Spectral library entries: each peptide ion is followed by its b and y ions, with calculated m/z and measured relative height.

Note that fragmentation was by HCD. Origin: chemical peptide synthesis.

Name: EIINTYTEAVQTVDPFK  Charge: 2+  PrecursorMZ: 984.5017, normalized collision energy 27
x 147.113, I 18, annotation y1
x 243.134, I 72, annotation b2
x 356.218, I 21, annotation b3
x 391.234, I 93, annotation y3
x 506.261, I 53, annotation y4
x 571.309, I 24, annotation b5
x 605.329, I 17, annotation y5
x 706.377, I 27, annotation y6
x 834.436, I 41, annotation y7
x 933.504, I 27, annotation y8
x 1004.541, I 56, annotation y9
x 1133.584, I 43, annotation y10
x 1234.631, I 100, annotation y11
x 1397.695, I 56, annotation y12
x 1498.742, I 21, annotation y13
x 1612.785, I 28, annotation y14

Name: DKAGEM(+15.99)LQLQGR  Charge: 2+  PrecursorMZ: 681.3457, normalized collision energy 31
x 175.119, I 9, annotation y1
x 232.140, I 34, annotation y2
x 244.129, I 54, annotation b2
x 315.166, I 48, annotation b3
x 360.199, I 36, annotation y3
x 372.188, I 8, annotation b4
x 381.179, I 1, annotation b7^2
x 431.234, I 1, annotation y7^2
x 473.283, I 44, annotation y4
x 495.755, I 1, annotation y8^2
x 501.230, I 15, annotation b5
x 559.785, I 9, annotation y10^2
x 601.342, I 48, annotation y5
x 623.832, I 52, annotation y11^2
x 648.266, I 6, annotation b6
x 714.426, I 47, annotation y6
x 761.350, I 8, annotation b7
x 861.461, I 34, annotation y7
x 889.408, I 8, annotation b8
x 990.504, I 18, annotation y8
x 1002.492, I 6, annotation b9
x 1047.525, I 91, annotation y9
x 1118.562, I 100, annotation y10
x 1130.551, I 6, annotation b10

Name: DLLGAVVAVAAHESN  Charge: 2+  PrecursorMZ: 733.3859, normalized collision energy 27
x 133.061, I 5, annotation y1
x 220.093, I 2, annotation y2
x 229.118, I 78, annotation b2
x 342.202, I 24, annotation b3
x 349.135, I 2, annotation y3
x 399.224, I 27, annotation b4
x 470.261, I 73, annotation b5
x 486.194, I 30, annotation y4
x 557.231, I 28, annotation y5
x 569.329, I 56, annotation b6
x 619.330, I 5, annotation y13^2
x 628.269, I 48, annotation y6
x 668.398, I 22, annotation b7
x 727.337, I 40, annotation y7
x 739.435, I 19, annotation b8
x 798.374, I 76, annotation y8
x 838.503, I 11, annotation b9
x 897.442, I 100, annotation y9
x 909.540, I 5, annotation b10
x 996.511, I 61, annotation y10
x 1067.548, I 19, annotation y11
x 1117.636, I 2, annotation b12
x 1124.569, I 68, annotation y12
x 1237.654, I 10, annotation y13
x 1246.679, I 3, annotation b13
x 1333.711, I 2, annotation b14

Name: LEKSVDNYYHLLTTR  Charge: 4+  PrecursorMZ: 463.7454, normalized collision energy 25
x 175.119, I 4, annotation y1
x 189.111, I 1, annotation y3^2
x 229.634, I 1, annotation b4^2
x 243.134, I 19, annotation b2
x 245.653, I 1, annotation y4^2
x 276.167, I 4, annotation y2
x 279.168, I 1, annotation b5^2
x 302.195, I 3, annotation y5^2
x 336.682, I 16, annotation b6^2
x 356.194, I 2, annotation y8^3
x 370.724, I 25, annotation y6^2
x 371.229, I 10, annotation b3
x 377.214, I 32, annotation y3
x 393.703, I 2, annotation b7^2
x 394.208, I 2, annotation y9^3
x 417.200, I 7, annotation b10^3
x 432.551, I 1, annotation y10^3
x 452.256, I 51, annotation y7^2
x 454.894, I 4, annotation b11^3
x 458.261, I 4, annotation b4
x 465.574, I 1, annotation y11^3
x 475.235, I 1, annotation b8^2
x 490.298, I 44, annotation y4
x 492.589, I 1, annotation b12^3
x 494.584, I 1, annotation y12^3
x 526.272, I 1, annotation b13^3
x 533.788, I 48, annotation y8^2
x 537.283, I 77, annotation y13^3
x 556.767, I 1, annotation b9^2
x 557.329, I 5, annotation b5
x 559.954, I 1, annotation b14^3
x 580.297, I 100, annotation y14^3
x 590.809, I 47, annotation y9^2
x 603.382, I 33, annotation y5
x 625.296, I 15, annotation b10^2
x 648.323, I 35, annotation y10^2
x 672.356, I 8, annotation b6
x 681.838, I 4, annotation b11^2
x 697.857, I 8, annotation y11^2
x 738.380, I 1, annotation b12^2
x 740.441, I 14, annotation y6
x 741.373, I 41, annotation y12^2
x 786.399, I 4, annotation b7
x 805.420, I 1, annotation y13^2
x 903.505, I 5, annotation y7
x 949.463, I 1, annotation b8
x 1066.568, I 1, annotation y8
x 1112.526, I 2, annotation b9
x 1295.638, I 1, annotation y10

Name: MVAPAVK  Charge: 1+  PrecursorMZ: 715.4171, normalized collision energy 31
x 231.116, I 5, annotation b2
x 246.181, I 6, annotation y2
x 399.206, I 7, annotation b4
x 414.271, I 100, annotation y4
x 470.243, I 14, annotation b5
x 485.308, I 30, annotation y5
x 569.312, I 22, annotation b6

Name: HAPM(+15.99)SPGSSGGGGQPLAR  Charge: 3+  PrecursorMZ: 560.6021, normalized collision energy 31
x 175.119, I 10, annotation y1
x 227.099, I 3, annotation b4^2
x 228.650, I 18, annotation y4^2
x 246.156, I 7, annotation y2
x 270.615, I 9, annotation b5^2
x 319.142, I 2, annotation b6^2
x 347.652, I 18, annotation b7^2
x 359.240, I 4, annotation y3
x 391.169, I 12, annotation b8^2
x 406.722, I 5, annotation y9^2
x 434.685, I 3, annotation b9^2
x 450.238, I 3, annotation y10^2
x 456.293, I 100, annotation y4
x 463.195, I 3, annotation b10^2
x 491.706, I 6, annotation b11^2
x 540.224, I 53, annotation b5
x 548.727, I 4, annotation b13^2
x 570.791, I 19, annotation y13^2
x 584.352, I 8, annotation y5
x 612.757, I 3, annotation b14^2
x 641.373, I 14, annotation y6
x 661.283, I 3, annotation b15^2
x 698.394, I 16, annotation y7
x 755.416, I 30, annotation y8
x 781.330, I 10, annotation b8
x 812.437, I 39, annotation y9
x 868.362, I 3, annotation b9
x 899.469, I 19, annotation y10
x 982.405, I 3, annotation b11
x 986.501, I 8, annotation y11
x 1043.523, I 3, annotation y12
x 1224.506, I 2, annotation b14

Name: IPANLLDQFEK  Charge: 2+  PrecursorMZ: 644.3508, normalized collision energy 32
x 147.113, I 11, annotation y1
x 211.144, I 15, annotation b2
x 276.155, I 7, annotation y2
x 282.181, I 5, annotation b3
x 396.224, I 21, annotation b4
x 423.224, I 8, annotation y3
x 446.742, I 1, annotation y7^2
x 503.764, I 1, annotation y8^2
x 509.308, I 10, annotation b5
x 551.282, I 16, annotation y4
x 587.809, I 100, annotation y10^2
x 666.309, I 24, annotation y5
x 737.419, I 4, annotation b7
x 779.393, I 32, annotation y6
x 865.478, I 3, annotation b8
x 892.477, I 15, annotation y7
x 1006.520, I 32, annotation y8
x 1077.557, I 37, annotation y9
x 1141.589, I 1, annotation b10
x 1174.610, I 21, annotation y10

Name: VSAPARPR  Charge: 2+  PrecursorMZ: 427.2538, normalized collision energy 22
x 175.119, I 12, annotation y1
x 187.108, I 17, annotation b2
x 258.145, I 7, annotation b3
x 272.172, I 14, annotation y2
x 298.685, I 100, annotation y5^2
x 334.204, I 63, annotation y6^2
x 377.720, I 60, annotation y7^2
x 582.336, I 18, annotation b6
x 596.363, I 55, annotation y5
x 667.400, I 13, annotation y6
x 679.389, I 8, annotation b7
x 754.432, I 17, annotation y7

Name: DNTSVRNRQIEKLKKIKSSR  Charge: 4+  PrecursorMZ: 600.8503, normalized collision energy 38
x 175.119, I 34, annotation y1
x 230.077, I 13, annotation b2
x 239.143, I 5, annotation y4^2
x 262.151, I 5, annotation y2
x 295.685, I 9, annotation y5^2
x 331.125, I 2, annotation b3
x 349.183, I 40, annotation y3
x 359.732, I 21, annotation y6^2
x 423.780, I 8, annotation y7^2
x 472.239, I 8, annotation b8^2
x 477.278, I 99, annotation y4
x 480.322, I 3, annotation y8^2
x 518.950, I 3, annotation b13^3
x 536.268, I 4, annotation b9^2
x 544.369, I 4, annotation y9^2
x 561.648, I 19, annotation b14^3
x 590.362, I 100, annotation y5
x 604.346, I 31, annotation b15^3
x 642.041, I 21, annotation b16^3
x 657.331, I 10, annotation b11^2
x 673.326, I 3, annotation b6
x 684.739, I 4, annotation b17^3
x 718.457, I 38, annotation y6
x 721.379, I 41, annotation b12^2
x 724.441, I 2, annotation y18^3
x 777.921, I 18, annotation b13^2
x 841.968, I 51, annotation b14^2
x 846.552, I 10, annotation y7
x 906.016, I 17, annotation b15^2

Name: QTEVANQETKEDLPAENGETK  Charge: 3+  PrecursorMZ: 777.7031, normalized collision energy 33
x 147.113, I 6, annotation y1
x 230.114, I 9, annotation b2
x 248.160, I 22, annotation y2
x 423.204, I 22, annotation y8^2
x 434.225, I 10, annotation y4
x 548.267, I 17, annotation y5
x 643.305, I 1, annotation b6
x 665.828, I 4, annotation y12^2
x 677.310, I 14, annotation y6
x 716.352, I 4, annotation y13^2
x 748.347, I 18, annotation y7
x 771.363, I 1, annotation b7
x 844.902, I 2, annotation y15^2
x 845.400, I 100, annotation y8
x 901.924, I 5, annotation y16^2
x 937.442, I 10, annotation y17^2
x 958.484, I 16, annotation y9
x 986.977, I 5, annotation y18^2
x 1042.474, I 2, annotation b19^2
x 1051.498, I 6, annotation y19^2
x 1073.511, I 13, annotation y10
x 1102.022, I 2, annotation y20^2
x 1129.548, I 2, annotation b10
x 1202.554, I 15, annotation y11
x 1330.649, I 6, annotation y12
x 1431.696, I 7, annotation y13
x 1486.702, I 1, annotation b13
x 1560.739, I 3, annotation y14

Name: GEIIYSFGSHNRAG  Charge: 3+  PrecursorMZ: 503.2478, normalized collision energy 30
x 147.076, I 1, annotation y2
x 187.071, I 36, annotation b2
x 277.643, I 2, annotation y5^2
x 300.155, I 24, annotation b3
x 303.178, I 2, annotation y3
x 321.159, I 2, annotation y6^2
x 349.670, I 10, annotation y7^2
x 413.239, I 3, annotation b4
x 417.220, I 10, annotation y4
x 423.204, I 31, annotation y8^2
x 466.720, I 50, annotation y9^2
x 548.252, I 100, annotation y10^2
x 554.279, I 10, annotation y5
x 604.794, I 44, annotation y11^2
x 641.311, I 8, annotation y6
x 661.336, I 17, annotation y12^2
x 681.333, I 1, annotation b12^2
x 698.333, I 31, annotation y7
x 716.852, I 1, annotation b13^2
x 845.401, I 17, annotation y8
x 932.433, I 26, annotation y9
x 1095.497, I 13, annotation y10

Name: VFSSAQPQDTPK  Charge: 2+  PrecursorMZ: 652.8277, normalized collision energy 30
x 147.113, I 13, annotation y1
x 244.166, I 18, annotation y2
x 247.144, I 47, annotation b2
x 334.176, I 9, annotation b3
x 345.213, I 13, annotation y3
x 460.240, I 6, annotation y4
x 492.245, I 4, annotation b5
x 588.299, I 4, annotation y5
x 603.293, I 5, annotation y11^2
x 620.304, I 11, annotation b6
x 685.352, I 100, annotation y6
x 813.410, I 17, annotation y7
x 884.447, I 19, annotation y8
x 971.479, I 30, annotation y9
x 1058.511, I 98, annotation y10
x 1205.580, I 8, annotation y11